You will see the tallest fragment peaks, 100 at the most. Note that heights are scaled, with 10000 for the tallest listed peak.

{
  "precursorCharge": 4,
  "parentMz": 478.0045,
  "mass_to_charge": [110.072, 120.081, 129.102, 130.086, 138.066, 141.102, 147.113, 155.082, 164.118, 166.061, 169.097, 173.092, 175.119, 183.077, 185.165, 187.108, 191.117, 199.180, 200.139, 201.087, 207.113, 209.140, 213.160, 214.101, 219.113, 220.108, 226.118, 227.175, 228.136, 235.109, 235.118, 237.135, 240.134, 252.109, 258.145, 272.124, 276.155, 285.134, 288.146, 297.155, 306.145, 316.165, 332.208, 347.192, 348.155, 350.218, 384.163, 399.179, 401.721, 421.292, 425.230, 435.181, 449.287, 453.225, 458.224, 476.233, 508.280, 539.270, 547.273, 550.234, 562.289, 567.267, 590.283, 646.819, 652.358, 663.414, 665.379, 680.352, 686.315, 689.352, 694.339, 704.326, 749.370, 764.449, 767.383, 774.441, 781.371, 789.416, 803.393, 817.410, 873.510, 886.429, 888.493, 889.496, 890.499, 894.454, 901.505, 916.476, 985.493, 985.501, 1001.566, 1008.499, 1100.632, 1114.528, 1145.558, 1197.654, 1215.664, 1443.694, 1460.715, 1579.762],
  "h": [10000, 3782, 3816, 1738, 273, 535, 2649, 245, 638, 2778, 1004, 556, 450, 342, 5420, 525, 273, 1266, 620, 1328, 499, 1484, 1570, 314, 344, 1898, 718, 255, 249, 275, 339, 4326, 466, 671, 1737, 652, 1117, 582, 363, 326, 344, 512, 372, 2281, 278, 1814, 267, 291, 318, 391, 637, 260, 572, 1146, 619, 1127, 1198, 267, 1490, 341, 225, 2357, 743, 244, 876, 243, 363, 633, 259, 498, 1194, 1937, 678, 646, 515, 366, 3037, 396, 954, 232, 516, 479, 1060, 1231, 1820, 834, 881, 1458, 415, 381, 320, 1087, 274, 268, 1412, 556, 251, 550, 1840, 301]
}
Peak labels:
ion	m/z
y1 +K	147.11
y2 +E	276.16
y3 +A	347.19
y4 +E	476.23
y5 +A	547.27
y6 +F	694.34
y7 +S	781.37
y8 +I	894.45
y9 +N	1008.50
y10 +H	1145.56
y11(2+) +F	646.82
y13 +PA	1460.72
b2 +VI	213.16
b4 +VH	449.29
b7 +PAF	764.45
b8 +H	901.51
b9(2+) +N	508.28
b11 +IS	1215.66
y1-18	129.10
y1-17	130.09
y2-18	258.15
y4-18	458.22
y13-17	1443.69
y14-18	1579.76
b11-18	1197.65
a2	185.17
a4	421.29
a8	873.51
int. PA-28	141.10
int. PA	169.10
int. AE-28	173.09
int. AE-18	183.08
int. AF-28	191.12
int. NI-28	200.14
int. AE	201.09
int. SF-28	207.11
int. VH-28	209.14
int. AF	219.11
int. NI	228.14
int. SF	235.11
int. HP	235.12
int. VH	237.14
int. HN	252.11
int. AEA	272.12
int. FH	285.13
int. SFA	306.15
int. PAF	316.17
int. FAE	348.16
int. IVH	350.22
int. FHN	399.18
int. HPAF	453.23
int. PAFHN	567.27
int. PAFHNI	680.35
immonium H	110.07
immonium F	120.08
Candidate: VIVHPAFHNISFAEAEK
ID confidence: high
Formula: C89H133N23O24
Bonds covered: 13 of 16
Stretches of unproven order: V1-I2, V3-H4, P5-A6

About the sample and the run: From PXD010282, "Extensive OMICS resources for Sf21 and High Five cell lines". Species in the dataset: Spodoptera frugiperda and Trichoplusia ni. Recorded for this sample: strain: Sf21; material: cells; extract: tryptic peptides, high pH reversed-phase prefractionated; method: MaxQuant Andromeda peak list, HCD FTMS. Proteins were digested with trypsin. Fragments with a clear isotope pattern were recalculated as singly charged ions.